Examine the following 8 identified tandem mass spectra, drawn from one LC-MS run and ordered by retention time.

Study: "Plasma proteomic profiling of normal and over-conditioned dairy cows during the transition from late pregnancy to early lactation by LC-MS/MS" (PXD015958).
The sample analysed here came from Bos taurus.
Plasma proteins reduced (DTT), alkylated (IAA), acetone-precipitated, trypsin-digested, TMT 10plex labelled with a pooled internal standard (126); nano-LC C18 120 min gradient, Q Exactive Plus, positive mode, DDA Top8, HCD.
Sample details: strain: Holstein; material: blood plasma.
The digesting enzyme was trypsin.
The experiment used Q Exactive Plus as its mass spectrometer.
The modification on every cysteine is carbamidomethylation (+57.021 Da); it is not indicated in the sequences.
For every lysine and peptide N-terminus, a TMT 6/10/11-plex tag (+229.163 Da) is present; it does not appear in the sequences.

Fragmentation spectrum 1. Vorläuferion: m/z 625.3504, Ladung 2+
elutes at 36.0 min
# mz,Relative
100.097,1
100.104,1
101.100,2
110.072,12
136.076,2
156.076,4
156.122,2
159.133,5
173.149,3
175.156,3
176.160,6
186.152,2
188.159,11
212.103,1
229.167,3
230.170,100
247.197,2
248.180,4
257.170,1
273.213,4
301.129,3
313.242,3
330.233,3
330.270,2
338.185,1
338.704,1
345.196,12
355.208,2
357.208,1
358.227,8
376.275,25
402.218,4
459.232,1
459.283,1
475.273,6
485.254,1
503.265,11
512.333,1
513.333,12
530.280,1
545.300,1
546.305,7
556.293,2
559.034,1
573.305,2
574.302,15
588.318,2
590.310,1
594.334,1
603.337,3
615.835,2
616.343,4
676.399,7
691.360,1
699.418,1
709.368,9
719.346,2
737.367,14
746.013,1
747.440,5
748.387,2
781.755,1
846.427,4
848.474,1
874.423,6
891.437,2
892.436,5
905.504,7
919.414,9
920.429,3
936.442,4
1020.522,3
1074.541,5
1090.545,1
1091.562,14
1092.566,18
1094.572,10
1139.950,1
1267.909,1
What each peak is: 376.275 y1, 513.333 y2, 676.399 y3, 747.440 y4, 848.474 y5, 905.504 y6, 345.196 b1, 402.218 b2, 503.265 b3, 574.302 b4, 737.367 b5, 874.423 b6, 485.254 b3-H2O, 556.293 b4-H2O, 475.273 a3, 546.305 a4, 709.368 a5, 846.427 a6, 616.343 precursor-H2O++, 110.072 imm H, 136.076 imm Y, 230.170 whole tag
Leading candidate: DGTAYHK - confident, 99%
Calculated mass: 1248.6868 Da

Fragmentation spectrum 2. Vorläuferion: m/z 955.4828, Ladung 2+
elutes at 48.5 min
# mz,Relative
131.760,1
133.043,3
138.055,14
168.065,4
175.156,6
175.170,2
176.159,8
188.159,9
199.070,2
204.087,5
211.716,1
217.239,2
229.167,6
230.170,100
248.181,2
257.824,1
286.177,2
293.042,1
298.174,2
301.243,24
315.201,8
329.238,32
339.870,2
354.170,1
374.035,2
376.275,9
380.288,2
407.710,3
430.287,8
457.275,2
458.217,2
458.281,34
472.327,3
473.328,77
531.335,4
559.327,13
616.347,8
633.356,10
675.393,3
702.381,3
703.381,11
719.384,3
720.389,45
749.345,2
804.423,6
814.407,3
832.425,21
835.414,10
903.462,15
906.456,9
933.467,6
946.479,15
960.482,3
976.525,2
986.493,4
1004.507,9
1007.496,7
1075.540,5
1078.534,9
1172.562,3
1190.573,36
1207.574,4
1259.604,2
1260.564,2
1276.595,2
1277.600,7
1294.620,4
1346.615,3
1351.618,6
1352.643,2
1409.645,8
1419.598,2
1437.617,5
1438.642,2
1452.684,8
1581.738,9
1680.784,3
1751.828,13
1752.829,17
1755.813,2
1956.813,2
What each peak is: 376.275 y1, 473.328 y2, 633.356 y3, 720.389 y4, 835.414 y5, 906.456 y6, 1007.496 y7, 1078.534 y8, 1207.574 y9, 1294.620 y10, 1351.618 y11, 1452.684 y12, 1581.738 y13, 329.238 b1, 458.281 b2, 559.327 b3, 616.347 b4, 703.381 b5, 832.425 b6, 903.462 b7, 1004.507 b8, 1075.540 b9, 1190.573 b10, 1277.600 b11, 1437.617 b12, 702.381 y4-H2O, 1276.595 y10-H2O, 814.407 b6-H2O, 986.493 b8-H2O, 1172.562 b10-H2O, 1259.604 b11-H2O, 301.243 a1, 430.287 a2, 531.335 a3, 804.423 a6, 1409.645 a12, 946.479 precursor-H2O++, 133.043 imm C(cam), 230.170 whole tag
Leading candidate: VETGSEATADSCPK - confident, 99%
Calculated mass: 1908.9505 Da

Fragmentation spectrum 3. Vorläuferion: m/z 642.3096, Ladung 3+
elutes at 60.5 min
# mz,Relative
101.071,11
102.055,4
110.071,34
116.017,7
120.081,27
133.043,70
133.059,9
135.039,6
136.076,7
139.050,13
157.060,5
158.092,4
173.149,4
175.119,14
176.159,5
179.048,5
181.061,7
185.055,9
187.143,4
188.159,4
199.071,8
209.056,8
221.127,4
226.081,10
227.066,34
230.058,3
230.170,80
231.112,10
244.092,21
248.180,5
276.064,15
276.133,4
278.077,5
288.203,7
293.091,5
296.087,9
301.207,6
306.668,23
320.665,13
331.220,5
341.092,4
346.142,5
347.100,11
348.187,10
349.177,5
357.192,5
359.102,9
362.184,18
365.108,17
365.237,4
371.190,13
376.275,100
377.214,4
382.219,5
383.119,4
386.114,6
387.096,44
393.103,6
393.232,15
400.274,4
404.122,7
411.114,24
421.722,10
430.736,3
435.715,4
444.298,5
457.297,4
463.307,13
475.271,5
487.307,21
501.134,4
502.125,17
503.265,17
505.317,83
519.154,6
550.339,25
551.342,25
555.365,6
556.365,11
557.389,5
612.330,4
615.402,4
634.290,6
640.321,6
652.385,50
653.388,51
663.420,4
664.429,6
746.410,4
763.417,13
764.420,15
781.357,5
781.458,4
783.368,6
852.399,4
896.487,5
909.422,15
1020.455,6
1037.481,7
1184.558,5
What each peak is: 175.119 y1, 288.203 y2, 634.290 y5, 781.357 y6, 852.399 y7, 909.422 y8, 1037.481 y9, 1184.558 y10, 503.265 b3, 640.321 b4, 320.665 b4++, 371.190 b5++, 158.092 y1-NH3, 1020.455 y9-NH3, 362.184 b5-H2O++, 435.715 b6-H2O++, 331.220 a1, 475.271 a3, 612.330 a4, 101.071 imm Q, 102.055 imm E, 110.071 imm H, 120.081 imm F, 133.043 imm C(cam), 230.170 whole tag
Leading candidate: EGSHTFQGAFGCELR - confident, 99%
Calculated mass: 1923.9100 Da

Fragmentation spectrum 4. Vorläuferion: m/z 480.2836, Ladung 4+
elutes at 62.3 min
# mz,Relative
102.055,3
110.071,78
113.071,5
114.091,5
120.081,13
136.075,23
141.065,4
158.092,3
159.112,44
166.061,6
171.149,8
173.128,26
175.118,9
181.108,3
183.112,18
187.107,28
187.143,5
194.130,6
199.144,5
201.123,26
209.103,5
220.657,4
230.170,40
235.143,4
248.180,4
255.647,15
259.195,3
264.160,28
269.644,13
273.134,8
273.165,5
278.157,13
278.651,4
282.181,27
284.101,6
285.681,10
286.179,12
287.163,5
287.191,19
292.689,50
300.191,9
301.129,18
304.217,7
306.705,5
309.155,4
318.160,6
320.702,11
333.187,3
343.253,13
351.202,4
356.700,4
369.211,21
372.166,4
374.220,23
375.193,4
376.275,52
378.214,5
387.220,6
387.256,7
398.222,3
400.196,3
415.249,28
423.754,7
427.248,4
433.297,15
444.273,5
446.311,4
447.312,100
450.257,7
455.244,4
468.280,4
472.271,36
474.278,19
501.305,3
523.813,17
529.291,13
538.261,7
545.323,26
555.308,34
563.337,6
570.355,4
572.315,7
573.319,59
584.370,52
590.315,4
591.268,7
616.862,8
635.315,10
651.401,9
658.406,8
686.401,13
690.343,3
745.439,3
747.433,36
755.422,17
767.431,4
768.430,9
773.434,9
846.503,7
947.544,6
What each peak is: 376.275 y1, 447.312 y2, 584.370 y3, 292.689 y3++, 747.433 y4, 374.220 y4++, 846.503 y5, 423.754 y5++, 947.544 y6, 474.278 y6++, 523.813 y7++, 616.862 y9++, 287.191 b1, 415.249 b2, 472.271 b3, 573.319 b4, 686.401 b5, 773.434 b6, 398.222 b2-NH3, 455.244 b3-NH3, 555.308 b4-H2O, 755.422 b6-H2O, 259.195 a1, 387.256 a2, 444.273 a3, 545.323 a4, 658.406 a5, 745.439 a6, 159.112 SV-CO internal, 171.149 VV-CO internal, 173.128 LS-CO internal, 181.108 HA-CO internal, 183.112 LS-H2O internal, 187.107 SV internal, 199.144 VV internal, 201.123 LS internal, 209.103 HA internal, 273.134 YH-CO internal, 282.181 LSV-H2O internal, 300.191 LSV internal, 301.129 YH internal, 372.166 YHA internal, 387.220 SVVT internal, 400.196 VYH internal, 110.071 imm H, 136.075 imm Y, 230.170 whole tag
Leading candidate: GQGTLSVVTVYHAK - confident, 99%
Calculated mass: 1917.1089 Da

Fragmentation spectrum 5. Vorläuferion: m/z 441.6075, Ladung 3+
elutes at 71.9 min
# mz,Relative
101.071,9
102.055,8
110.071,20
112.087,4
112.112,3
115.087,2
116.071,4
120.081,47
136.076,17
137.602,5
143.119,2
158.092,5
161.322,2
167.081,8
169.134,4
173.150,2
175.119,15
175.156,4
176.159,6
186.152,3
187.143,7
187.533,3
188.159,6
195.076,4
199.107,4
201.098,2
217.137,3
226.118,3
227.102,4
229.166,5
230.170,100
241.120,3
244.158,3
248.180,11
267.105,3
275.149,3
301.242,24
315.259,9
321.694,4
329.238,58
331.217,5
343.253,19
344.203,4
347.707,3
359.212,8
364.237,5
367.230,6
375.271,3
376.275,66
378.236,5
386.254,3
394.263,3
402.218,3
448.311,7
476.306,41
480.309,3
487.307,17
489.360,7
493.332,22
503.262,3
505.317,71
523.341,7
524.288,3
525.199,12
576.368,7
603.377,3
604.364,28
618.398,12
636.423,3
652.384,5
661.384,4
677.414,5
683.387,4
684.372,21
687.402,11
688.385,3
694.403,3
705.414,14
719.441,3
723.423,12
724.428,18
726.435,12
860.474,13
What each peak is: 376.275 y1, 505.317 y2, 618.398 y3, 329.238 b1, 476.306 b2, 604.364 b3, 705.414 b4, 487.307 y2-H2O, 244.158 y2-H2O++, 687.402 b4-H2O, 688.385 b4-NH3, 301.242 a1, 448.311 a2, 576.368 a3, 677.414 a4, 101.071 imm Q, 102.055 imm E, 120.081 imm F, 230.170 whole tag
Leading candidate: VFQTLEK - confident, 99%
Calculated mass: 1321.8011 Da

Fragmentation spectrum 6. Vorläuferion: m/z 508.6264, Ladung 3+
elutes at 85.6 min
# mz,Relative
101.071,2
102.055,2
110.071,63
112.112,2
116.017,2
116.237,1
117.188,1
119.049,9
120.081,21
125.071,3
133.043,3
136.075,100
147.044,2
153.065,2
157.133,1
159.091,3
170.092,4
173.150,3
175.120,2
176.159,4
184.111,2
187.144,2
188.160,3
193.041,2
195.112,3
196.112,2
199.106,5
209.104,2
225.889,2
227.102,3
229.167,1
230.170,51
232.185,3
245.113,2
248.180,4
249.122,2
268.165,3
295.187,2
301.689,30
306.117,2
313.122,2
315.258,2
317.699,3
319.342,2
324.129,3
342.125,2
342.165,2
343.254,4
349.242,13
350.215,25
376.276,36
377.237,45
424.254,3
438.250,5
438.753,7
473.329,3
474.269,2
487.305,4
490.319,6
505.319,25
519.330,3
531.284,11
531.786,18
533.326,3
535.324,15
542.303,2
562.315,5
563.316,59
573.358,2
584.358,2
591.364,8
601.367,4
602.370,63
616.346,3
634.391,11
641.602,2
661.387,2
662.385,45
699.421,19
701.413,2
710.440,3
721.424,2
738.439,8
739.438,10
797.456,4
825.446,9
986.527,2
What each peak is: 376.276 y1, 505.319 y2, 602.370 y3, 301.689 y3++, 699.421 y4, 350.215 y4++, 377.237 b1, 563.316 b2, 662.385 b3, 825.446 b4, 487.305 y2-H2O, 584.358 y3-H2O, 349.242 a1, 535.324 a2, 634.391 a3, 797.456 a4, 195.112 PP internal, 199.106 PE-CO internal, 227.102 PE internal, 102.055 imm E, 120.081 imm F, 136.075 imm Y, 159.091 imm W, 230.170 whole tag
Leading candidate: FWVYPPEK - confident, 99%
Calculated mass: 1522.8590 Da

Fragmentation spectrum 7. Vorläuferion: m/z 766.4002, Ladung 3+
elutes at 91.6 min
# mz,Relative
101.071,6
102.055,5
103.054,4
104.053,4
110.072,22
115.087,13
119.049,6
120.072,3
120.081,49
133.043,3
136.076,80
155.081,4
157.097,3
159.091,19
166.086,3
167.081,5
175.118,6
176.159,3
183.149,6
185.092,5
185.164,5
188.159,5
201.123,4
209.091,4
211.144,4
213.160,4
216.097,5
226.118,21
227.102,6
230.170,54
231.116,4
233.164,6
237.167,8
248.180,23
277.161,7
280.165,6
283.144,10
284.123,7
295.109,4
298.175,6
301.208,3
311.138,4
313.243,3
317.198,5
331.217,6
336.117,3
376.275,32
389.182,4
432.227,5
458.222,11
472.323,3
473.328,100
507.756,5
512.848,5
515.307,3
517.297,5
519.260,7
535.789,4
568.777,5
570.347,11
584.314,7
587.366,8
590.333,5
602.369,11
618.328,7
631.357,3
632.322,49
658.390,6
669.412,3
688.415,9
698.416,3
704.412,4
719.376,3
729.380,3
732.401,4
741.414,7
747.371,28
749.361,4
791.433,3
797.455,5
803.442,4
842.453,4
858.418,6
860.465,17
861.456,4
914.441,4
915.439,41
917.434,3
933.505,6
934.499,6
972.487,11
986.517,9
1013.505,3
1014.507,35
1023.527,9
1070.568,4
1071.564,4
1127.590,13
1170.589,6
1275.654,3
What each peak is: 376.275 y1, 473.328 y2, 237.167 y2++, 587.366 y3, 688.415 y4, 803.442 y5, 860.465 y6, 1023.527 y7, 1170.589 y8, 331.217 b1, 517.297 b2, 632.322 b3, 729.380 b4, 858.418 b5, 915.439 b6, 1014.507 b7, 1127.590 b8, 570.347 y3-NH3, 842.453 y6-H2O, 986.517 a7, 157.097 GV internal, 185.164 VI-CO internal, 209.091 PE-H2O internal, 213.160 VI internal, 216.097 TN internal, 227.102 PE internal, 283.144 FY-CO internal, 284.123 PEG internal, 311.138 FY internal, 336.117 YGD internal, 102.055 imm E, 120.081 imm F, 136.076 imm Y, 159.091 imm W, 230.170 whole tag
Leading candidate: TWDPEGVIFYGDTNPK - confident, 99%
Calculated mass: 2296.1781 Da

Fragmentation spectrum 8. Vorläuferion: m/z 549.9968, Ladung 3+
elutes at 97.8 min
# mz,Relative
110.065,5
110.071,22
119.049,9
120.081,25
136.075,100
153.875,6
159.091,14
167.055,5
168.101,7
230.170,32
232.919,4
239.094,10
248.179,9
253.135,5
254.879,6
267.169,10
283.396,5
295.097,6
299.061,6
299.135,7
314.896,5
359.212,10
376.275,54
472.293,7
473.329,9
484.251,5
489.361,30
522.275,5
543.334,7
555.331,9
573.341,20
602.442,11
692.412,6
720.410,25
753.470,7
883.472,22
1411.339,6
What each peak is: 376.275 y1, 489.361 y2, 602.442 y3, 359.212 b1, 472.293 b2, 573.341 b3, 720.410 b4, 883.472 b5, 555.331 b3-H2O, 692.412 a4, 120.081 imm F, 136.075 imm Y, 230.170 whole tag
Leading candidate: ELTFYYLIK - confident, 99%
Calculated mass: 1646.9689 Da